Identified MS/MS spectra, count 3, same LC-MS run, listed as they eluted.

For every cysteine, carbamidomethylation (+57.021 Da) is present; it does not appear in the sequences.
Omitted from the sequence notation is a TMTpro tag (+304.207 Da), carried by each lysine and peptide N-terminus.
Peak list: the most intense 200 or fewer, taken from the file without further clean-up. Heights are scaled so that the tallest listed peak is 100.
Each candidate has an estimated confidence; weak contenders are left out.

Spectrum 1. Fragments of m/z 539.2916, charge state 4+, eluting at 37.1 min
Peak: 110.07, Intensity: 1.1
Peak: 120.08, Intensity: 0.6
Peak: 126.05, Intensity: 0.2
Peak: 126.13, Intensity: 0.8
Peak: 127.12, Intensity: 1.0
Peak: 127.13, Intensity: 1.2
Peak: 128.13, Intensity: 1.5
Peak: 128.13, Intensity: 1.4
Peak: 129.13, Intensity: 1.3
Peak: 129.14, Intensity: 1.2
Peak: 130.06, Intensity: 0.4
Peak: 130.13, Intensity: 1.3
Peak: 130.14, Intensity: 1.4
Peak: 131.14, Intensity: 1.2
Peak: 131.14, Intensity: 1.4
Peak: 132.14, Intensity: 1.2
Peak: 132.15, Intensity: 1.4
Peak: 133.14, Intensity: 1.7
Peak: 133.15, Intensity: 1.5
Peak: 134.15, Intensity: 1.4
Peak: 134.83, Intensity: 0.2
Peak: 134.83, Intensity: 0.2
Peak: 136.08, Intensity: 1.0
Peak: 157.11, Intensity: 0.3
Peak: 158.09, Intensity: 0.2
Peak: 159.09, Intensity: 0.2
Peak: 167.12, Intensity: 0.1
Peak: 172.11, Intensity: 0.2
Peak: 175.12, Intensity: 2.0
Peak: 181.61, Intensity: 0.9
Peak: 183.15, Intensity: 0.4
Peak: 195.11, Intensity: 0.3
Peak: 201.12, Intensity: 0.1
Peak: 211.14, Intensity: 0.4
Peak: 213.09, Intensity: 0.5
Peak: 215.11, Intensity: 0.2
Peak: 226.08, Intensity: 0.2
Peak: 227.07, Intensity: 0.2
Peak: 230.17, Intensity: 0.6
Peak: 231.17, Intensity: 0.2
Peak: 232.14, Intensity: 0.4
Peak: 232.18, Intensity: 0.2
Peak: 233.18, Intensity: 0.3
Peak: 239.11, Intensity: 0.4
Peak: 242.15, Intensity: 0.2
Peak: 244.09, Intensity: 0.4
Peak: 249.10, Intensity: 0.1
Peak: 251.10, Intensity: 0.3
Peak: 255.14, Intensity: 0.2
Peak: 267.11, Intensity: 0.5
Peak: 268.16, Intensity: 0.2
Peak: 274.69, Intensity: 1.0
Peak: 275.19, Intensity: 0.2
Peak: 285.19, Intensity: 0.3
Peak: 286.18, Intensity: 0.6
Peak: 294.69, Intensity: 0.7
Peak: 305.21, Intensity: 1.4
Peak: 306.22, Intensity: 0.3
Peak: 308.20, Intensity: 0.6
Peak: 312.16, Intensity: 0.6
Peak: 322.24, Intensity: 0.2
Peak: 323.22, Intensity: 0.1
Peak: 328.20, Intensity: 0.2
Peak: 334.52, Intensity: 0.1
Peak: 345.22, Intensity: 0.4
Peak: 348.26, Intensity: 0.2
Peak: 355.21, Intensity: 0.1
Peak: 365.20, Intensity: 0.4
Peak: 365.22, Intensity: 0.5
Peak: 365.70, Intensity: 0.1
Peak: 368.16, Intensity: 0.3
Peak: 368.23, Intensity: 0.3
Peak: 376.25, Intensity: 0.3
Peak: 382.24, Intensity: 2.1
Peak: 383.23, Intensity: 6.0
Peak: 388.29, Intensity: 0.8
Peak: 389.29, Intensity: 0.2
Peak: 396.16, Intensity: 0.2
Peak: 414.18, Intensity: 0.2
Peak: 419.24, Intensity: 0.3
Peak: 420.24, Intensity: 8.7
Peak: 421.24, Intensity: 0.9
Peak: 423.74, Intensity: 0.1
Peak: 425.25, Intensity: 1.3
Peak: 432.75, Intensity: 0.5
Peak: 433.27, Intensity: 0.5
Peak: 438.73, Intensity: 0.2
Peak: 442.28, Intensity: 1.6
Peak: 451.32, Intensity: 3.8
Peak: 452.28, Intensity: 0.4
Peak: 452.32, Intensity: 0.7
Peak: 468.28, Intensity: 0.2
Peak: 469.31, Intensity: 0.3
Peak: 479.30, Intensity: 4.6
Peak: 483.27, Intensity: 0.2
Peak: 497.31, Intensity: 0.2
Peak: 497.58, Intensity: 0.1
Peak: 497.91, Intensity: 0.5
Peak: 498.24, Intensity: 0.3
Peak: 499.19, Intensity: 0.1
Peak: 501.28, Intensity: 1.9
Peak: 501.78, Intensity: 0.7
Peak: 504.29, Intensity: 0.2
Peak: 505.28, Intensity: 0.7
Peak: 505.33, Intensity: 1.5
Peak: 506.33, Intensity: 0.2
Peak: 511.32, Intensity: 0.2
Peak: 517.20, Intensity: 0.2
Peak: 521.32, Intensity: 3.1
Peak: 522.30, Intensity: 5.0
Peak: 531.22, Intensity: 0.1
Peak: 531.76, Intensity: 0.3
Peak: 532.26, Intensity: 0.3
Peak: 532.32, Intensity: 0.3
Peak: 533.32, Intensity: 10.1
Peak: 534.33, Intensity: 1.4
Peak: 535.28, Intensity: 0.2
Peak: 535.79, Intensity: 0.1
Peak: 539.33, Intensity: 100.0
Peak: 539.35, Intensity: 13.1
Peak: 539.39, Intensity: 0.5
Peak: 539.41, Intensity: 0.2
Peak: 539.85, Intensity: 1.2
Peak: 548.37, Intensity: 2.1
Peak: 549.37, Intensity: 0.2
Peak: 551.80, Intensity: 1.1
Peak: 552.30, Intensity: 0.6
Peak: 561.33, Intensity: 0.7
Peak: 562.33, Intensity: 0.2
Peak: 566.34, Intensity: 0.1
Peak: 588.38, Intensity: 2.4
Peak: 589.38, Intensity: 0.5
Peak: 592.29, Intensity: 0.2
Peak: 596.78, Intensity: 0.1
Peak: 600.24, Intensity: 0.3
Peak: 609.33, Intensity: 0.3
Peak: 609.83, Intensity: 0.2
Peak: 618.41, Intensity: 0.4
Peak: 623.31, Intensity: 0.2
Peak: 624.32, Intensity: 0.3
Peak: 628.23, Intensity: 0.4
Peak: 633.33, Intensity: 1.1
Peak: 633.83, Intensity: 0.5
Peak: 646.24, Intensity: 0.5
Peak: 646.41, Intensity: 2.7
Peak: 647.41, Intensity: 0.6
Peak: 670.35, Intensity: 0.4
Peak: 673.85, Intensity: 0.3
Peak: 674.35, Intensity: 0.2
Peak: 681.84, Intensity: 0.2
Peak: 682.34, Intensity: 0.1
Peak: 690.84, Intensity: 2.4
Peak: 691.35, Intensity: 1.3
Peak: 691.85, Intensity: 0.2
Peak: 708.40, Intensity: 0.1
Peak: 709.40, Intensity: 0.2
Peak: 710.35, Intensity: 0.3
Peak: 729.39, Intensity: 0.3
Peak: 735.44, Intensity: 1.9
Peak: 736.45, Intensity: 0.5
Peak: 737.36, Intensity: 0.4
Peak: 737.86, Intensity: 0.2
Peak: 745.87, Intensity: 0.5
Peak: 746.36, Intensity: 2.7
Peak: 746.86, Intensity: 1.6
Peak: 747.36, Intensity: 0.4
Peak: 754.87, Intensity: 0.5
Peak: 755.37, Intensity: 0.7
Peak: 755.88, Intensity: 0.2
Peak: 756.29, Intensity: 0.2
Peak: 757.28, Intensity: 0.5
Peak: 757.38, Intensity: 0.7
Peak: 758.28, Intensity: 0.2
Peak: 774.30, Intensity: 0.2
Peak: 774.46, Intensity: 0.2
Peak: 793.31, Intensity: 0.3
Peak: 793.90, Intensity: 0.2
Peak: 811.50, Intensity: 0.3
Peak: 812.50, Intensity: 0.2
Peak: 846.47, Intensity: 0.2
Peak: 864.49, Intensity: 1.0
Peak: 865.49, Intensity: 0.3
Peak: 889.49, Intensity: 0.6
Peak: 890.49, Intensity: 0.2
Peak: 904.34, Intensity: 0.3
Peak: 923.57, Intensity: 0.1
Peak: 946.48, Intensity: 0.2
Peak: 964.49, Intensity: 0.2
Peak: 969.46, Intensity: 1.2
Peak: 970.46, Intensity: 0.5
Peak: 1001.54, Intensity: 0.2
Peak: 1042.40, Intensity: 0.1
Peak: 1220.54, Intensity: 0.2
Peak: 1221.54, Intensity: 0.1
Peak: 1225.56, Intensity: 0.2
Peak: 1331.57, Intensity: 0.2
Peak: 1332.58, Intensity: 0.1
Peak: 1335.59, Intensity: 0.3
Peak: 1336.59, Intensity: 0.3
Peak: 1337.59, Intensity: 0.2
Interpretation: DILQDYTHEFHK
ID confidence: high
PTMs: only the fixed ones | Theoretical neutral mass: 2153.1402 Da | Error: -1.4 ppm | Explained intensity: 33% | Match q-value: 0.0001
Peaks accounted for:
110.07: immonium H
120.08: immonium F
126.13: tag reporter
127.12: tag reporter
127.13: tag reporter
128.13: tag reporter
128.13: tag reporter
129.13: tag reporter
129.14: tag reporter
130.13: tag reporter
130.14: tag reporter
131.14: tag reporter
131.14: tag reporter
132.14: tag reporter
132.15: tag reporter
133.14: tag reporter
133.15: tag reporter
134.15: tag reporter
136.08: immonium Y
239.11: TH internal
242.15: LQ internal
244.09: QD internal
249.10: HE-18 internal
267.11: HE internal
286.18: y2-17(2+)
294.69: y2(2+)
305.21: cleaved tag
306.22: cleaved tag 13C
334.52: y5(3+)
368.16: THE internal
368.23: y3(2+)
396.16: HEF-18 internal
414.18: HEF internal
420.24: b1
421.24: b1 13C
423.74: y4-18(2+)
432.75: y4(2+)
451.32: y1
452.32: y1 13C
501.28: y5(2+)
501.78: y5(2+) 13C
505.33: a2
506.33: a2 13C
517.20: DYTH internal
531.22: YTHE internal
533.32: b2
534.33: b2 13C
551.80: y6(2+)
552.30: y6(2+) 13C
588.38: y2
589.38: y2 13C
618.41: a3
624.32: y7-18(2+)
633.33: y7(2+)
633.83: y7(2+) 13C
646.41: b3
647.41: b3 13C
681.84: y8-18(2+)
682.34: y8-18(2+) 13C
690.84: y8(2+)
691.35: y8(2+) 13C
691.85: y8(2+) 13C2
710.35: b9(2+)
735.44: y3
736.45: y3 13C
745.87: y9-18(2+)
746.36: y9-17(2+)
746.86: y9-17(2+) 13C
747.36: y9-17(2+) 13C2
754.87: y9(2+)
755.37: y9(2+) 13C
755.88: y9(2+) 13C2
774.46: b4
846.47: y4-18
864.49: y4
865.49: y4 13C
889.49: b5
890.49: b5 13C
1001.54: y5

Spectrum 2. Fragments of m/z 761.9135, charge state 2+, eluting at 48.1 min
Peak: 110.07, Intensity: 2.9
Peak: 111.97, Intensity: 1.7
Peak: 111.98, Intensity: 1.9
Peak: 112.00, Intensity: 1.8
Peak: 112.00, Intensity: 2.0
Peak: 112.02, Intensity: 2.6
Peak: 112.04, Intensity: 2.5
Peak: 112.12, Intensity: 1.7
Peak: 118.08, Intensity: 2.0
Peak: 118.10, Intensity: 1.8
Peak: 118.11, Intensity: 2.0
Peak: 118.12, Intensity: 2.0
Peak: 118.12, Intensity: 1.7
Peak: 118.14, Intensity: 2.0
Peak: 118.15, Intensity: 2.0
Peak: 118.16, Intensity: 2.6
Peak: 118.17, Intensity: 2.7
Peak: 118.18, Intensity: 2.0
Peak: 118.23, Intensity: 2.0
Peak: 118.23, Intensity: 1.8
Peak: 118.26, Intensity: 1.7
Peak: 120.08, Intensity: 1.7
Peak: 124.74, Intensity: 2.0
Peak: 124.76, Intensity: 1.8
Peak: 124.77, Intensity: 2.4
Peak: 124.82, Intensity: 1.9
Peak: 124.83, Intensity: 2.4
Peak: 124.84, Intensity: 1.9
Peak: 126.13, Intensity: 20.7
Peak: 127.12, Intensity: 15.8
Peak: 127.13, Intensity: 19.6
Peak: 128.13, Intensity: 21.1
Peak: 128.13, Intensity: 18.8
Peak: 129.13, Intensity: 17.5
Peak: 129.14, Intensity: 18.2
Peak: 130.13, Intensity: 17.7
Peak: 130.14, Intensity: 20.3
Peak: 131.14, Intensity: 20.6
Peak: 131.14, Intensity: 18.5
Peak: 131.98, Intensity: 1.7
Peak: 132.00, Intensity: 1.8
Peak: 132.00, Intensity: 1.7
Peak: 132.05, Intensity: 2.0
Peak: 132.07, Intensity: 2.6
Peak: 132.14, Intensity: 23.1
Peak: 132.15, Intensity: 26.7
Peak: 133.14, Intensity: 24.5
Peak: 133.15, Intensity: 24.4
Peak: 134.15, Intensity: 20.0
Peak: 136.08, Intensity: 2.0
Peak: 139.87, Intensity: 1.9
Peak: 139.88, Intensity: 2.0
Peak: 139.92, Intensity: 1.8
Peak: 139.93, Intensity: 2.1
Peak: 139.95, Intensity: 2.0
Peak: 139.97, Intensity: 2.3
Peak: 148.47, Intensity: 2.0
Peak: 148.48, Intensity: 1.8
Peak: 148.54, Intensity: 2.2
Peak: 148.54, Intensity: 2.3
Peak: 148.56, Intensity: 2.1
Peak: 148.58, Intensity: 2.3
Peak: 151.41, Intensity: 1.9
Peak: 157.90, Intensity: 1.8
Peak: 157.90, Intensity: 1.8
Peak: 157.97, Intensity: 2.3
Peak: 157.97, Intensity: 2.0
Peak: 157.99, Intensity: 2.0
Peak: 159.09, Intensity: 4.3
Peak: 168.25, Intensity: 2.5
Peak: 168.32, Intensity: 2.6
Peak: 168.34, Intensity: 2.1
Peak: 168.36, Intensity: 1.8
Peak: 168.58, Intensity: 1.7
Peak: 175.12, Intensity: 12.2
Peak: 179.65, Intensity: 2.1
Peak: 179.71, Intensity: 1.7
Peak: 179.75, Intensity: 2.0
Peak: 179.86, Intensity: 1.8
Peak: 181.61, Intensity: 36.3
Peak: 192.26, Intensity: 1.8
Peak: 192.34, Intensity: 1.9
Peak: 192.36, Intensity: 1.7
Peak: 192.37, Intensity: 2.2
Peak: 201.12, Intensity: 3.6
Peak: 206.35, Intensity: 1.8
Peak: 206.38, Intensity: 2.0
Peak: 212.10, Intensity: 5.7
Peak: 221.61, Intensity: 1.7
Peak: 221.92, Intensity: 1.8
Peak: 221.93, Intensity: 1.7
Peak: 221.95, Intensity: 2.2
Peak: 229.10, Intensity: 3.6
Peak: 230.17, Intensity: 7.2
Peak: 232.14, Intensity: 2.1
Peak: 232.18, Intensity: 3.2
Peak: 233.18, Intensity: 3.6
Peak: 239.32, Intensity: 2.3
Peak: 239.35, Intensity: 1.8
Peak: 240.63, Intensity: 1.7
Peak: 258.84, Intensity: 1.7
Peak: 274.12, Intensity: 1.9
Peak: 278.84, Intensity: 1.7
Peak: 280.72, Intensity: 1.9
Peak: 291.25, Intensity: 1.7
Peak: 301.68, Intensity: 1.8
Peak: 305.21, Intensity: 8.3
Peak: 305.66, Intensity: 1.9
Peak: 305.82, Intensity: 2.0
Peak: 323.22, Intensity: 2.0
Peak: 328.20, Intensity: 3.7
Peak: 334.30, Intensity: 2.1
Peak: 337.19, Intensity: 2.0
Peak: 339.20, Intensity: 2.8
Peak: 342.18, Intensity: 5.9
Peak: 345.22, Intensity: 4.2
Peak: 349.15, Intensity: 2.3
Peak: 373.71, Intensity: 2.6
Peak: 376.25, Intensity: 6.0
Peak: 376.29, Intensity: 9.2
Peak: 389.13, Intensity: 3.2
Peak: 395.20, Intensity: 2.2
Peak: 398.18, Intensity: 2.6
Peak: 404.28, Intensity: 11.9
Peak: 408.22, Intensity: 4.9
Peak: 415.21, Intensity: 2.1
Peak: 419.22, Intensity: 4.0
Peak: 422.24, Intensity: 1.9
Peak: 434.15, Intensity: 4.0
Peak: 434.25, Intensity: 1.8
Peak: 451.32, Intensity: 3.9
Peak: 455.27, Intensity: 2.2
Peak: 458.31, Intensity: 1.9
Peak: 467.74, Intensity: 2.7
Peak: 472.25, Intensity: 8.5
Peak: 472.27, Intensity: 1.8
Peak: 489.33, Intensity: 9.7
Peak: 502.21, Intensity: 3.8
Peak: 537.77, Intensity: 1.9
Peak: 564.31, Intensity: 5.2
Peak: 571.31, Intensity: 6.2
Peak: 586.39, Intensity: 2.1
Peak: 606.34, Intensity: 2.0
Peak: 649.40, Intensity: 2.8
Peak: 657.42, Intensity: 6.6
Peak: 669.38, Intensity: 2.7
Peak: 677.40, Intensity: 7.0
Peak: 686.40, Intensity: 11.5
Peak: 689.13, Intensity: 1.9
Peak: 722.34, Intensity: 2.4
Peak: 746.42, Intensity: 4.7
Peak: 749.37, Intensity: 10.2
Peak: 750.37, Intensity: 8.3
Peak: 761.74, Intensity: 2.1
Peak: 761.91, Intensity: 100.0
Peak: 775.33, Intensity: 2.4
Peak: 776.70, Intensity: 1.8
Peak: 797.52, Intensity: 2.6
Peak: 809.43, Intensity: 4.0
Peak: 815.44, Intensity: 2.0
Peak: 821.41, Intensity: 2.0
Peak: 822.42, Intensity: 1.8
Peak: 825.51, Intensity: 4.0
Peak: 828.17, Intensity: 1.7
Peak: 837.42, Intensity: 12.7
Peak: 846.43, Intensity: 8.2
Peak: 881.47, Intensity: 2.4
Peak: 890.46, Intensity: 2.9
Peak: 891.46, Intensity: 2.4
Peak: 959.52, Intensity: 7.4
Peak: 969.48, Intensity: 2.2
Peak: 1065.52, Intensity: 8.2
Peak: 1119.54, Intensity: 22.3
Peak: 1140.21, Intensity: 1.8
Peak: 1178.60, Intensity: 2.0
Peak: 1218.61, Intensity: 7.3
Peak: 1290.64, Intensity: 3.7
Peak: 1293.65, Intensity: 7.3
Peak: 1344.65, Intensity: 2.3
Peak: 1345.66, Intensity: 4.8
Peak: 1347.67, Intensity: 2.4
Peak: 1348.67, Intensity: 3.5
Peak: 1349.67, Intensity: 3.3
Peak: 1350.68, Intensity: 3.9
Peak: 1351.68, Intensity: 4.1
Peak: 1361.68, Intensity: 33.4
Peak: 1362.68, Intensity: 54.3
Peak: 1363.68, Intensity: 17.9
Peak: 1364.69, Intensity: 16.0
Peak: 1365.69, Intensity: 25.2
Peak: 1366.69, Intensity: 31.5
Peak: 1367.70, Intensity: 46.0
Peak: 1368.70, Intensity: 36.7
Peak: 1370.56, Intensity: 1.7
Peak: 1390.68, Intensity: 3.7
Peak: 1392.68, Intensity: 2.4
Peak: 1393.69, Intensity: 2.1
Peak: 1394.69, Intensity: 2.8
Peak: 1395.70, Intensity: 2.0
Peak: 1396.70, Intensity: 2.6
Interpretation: VCLCPMIIGR
ID confidence: high
PTMs: only the fixed ones | Theoretical neutral mass: 1521.8154 Da | Error: -2.0 ppm | Explained intensity: 46% | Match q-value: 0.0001
Peaks accounted for:
126.13: tag reporter
127.12: tag reporter
127.13: tag reporter
128.13: tag reporter
128.13: tag reporter
129.13: tag reporter
129.14: tag reporter
130.13: tag reporter
130.14: tag reporter
131.14: tag reporter
131.14: tag reporter
132.14: tag reporter
132.15: tag reporter
133.14: tag reporter
133.15: tag reporter
134.15: tag reporter
175.12: y1
232.14: y2
305.21: cleaved tag
328.20: y3-17
342.18: PMI internal
345.22: y3
376.29: a1
389.13: CPM internal
404.28: b1
415.21: y7-17(2+)
434.15: CLC internal
455.27: PMII internal
458.31: y4
502.21: LCPM internal
564.31: b2
649.40: a3
669.38: y6-17
677.40: b3
686.40: y6
761.91: precursor(2+)
809.43: a4
837.42: b4
846.43: y7
959.52: y8
1065.52: b6
1119.54: y9
1178.60: b7

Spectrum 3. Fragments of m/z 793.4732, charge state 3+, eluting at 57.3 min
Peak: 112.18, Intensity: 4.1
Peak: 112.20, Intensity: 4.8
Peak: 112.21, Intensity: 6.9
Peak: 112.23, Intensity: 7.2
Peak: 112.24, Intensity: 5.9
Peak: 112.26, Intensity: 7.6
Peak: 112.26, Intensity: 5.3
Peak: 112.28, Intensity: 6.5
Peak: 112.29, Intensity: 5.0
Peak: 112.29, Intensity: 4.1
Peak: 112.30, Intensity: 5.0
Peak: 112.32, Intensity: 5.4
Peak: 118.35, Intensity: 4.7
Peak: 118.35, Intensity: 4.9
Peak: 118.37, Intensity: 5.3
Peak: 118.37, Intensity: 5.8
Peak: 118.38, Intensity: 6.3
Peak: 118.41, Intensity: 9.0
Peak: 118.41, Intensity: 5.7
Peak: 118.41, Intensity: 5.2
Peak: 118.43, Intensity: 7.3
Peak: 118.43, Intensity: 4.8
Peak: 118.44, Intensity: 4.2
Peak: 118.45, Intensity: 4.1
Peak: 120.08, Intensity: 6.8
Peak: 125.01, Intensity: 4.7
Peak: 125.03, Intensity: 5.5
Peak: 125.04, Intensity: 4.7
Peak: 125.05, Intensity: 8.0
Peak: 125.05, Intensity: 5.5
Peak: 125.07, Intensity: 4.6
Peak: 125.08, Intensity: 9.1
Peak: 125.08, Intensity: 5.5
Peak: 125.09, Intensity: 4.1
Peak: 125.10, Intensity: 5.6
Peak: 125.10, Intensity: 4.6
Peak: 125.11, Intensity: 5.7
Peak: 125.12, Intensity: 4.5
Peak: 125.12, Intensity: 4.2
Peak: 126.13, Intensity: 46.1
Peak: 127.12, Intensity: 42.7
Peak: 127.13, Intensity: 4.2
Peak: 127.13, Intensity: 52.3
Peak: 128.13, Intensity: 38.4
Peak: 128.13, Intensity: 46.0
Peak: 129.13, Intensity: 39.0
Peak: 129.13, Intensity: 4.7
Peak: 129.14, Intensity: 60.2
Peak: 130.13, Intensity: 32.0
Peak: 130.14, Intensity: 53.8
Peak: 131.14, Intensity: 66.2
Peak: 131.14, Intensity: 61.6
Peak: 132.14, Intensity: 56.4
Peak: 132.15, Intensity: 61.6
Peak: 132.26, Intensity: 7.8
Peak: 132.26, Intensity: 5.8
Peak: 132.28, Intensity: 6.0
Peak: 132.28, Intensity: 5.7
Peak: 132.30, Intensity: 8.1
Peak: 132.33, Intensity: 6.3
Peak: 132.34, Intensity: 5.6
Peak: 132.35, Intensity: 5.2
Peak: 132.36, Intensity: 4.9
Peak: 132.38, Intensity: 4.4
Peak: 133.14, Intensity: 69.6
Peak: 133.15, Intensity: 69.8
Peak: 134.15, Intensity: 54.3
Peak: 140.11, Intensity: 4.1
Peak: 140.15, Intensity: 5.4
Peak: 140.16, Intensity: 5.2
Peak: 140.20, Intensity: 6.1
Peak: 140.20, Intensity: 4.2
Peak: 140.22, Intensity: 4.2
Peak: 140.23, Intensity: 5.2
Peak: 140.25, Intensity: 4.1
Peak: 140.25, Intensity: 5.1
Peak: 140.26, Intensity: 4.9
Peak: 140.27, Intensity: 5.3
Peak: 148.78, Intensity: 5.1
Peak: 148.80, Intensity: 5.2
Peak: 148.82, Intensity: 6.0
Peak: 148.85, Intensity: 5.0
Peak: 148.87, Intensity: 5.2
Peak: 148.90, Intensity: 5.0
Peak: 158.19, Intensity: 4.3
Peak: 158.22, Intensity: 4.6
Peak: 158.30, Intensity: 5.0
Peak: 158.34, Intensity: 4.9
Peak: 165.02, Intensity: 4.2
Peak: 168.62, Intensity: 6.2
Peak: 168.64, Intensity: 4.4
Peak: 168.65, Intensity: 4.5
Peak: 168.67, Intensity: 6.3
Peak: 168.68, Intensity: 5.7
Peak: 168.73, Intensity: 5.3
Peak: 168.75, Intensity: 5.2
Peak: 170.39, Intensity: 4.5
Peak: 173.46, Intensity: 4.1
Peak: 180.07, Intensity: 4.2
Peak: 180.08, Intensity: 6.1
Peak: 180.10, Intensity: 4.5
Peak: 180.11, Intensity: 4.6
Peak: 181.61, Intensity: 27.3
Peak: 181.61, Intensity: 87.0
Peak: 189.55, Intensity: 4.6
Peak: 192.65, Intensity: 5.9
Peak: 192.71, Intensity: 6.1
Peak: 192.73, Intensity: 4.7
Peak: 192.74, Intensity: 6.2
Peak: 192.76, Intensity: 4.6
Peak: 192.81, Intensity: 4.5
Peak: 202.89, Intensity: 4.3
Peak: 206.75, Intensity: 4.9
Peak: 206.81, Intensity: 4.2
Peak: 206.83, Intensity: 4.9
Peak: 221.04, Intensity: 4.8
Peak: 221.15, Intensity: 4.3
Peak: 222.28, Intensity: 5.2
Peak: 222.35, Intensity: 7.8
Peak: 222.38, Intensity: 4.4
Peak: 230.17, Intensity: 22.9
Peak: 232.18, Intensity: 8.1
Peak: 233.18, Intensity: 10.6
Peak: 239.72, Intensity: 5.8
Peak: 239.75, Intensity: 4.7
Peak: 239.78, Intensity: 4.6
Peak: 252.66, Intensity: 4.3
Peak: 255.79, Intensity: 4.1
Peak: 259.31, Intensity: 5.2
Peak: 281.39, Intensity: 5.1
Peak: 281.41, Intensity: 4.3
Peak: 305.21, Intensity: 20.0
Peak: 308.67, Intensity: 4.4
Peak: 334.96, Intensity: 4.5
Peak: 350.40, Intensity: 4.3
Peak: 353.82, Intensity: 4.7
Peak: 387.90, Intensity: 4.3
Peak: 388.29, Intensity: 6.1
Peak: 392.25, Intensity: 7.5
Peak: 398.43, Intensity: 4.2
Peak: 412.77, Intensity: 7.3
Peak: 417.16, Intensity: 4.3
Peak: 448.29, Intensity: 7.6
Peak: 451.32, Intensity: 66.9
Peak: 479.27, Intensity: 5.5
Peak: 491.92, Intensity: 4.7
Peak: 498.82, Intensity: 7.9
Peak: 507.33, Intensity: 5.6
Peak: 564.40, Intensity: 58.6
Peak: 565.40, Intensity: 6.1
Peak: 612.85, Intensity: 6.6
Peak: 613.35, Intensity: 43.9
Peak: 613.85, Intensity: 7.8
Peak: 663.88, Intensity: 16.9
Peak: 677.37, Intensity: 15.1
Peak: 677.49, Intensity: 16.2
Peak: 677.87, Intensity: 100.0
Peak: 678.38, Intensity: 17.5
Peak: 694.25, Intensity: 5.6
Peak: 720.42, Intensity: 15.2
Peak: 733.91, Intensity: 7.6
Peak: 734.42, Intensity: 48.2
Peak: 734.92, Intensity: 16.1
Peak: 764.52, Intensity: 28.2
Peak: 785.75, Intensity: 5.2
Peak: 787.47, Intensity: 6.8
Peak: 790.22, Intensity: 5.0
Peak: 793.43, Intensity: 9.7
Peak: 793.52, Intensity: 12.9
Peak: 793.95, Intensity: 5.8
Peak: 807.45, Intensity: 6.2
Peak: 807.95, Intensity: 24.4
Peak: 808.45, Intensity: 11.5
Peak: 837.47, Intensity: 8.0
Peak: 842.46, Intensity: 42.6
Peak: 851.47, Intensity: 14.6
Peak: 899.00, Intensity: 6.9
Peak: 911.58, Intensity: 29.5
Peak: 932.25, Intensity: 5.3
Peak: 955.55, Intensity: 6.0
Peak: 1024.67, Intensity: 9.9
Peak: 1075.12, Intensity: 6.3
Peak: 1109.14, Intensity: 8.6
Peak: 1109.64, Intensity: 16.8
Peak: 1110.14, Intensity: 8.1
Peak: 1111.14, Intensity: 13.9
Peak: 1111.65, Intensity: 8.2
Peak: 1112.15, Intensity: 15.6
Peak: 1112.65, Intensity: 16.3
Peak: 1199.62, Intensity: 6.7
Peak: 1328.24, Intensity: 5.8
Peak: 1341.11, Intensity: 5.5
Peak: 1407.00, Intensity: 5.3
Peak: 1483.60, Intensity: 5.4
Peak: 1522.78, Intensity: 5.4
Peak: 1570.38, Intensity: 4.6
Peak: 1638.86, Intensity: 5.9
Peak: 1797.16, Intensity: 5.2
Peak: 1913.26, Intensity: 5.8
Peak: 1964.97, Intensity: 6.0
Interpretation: SKATNDEIFSILK
ID confidence: high
PTMs: only the fixed ones | Theoretical neutral mass: 2377.4038 Da | Error: -2.6 ppm | Explained intensity: 58% | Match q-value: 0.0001
Peaks accounted for:
120.08: immonium F
126.13: tag reporter
127.12: tag reporter
127.13: tag reporter
127.13: tag reporter
128.13: tag reporter
128.13: tag reporter
129.13: tag reporter
129.13: tag reporter
129.14: tag reporter
130.13: tag reporter
130.14: tag reporter
131.14: tag reporter
131.14: tag reporter
132.14: tag reporter
132.15: tag reporter
133.14: tag reporter
133.15: tag reporter
134.15: tag reporter
305.21: cleaved tag
392.25: b1
412.77: b2(2+)
448.29: b3(2+)
451.32: y1
498.82: b4(2+)
564.40: y2
565.40: y2 13C
613.35: b6(2+)
613.85: b6(2+) 13C
677.49: y3
677.87: b7(2+)
678.38: b7(2+) 13C
734.42: b8(2+)
734.92: b8(2+) 13C
764.52: y4
787.47: precursor-18(3+)
807.95: b9(2+)
808.45: b9(2+) 13C
842.46: b10-18(2+)
851.47: b10(2+)
899.00: b11-18(2+)
911.58: y5
1024.67: y6

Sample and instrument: The sample was sourced from Homo sapiens. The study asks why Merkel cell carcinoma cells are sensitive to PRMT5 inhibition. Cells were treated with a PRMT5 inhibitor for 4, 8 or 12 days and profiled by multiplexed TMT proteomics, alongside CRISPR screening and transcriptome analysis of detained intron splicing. Experimental condition: material: Merkel cell carcinoma cells. Proteins were subjected to digestion with trypsin. Acquisition details: instrument Orbitrap Eclipse, fragmentation HCD.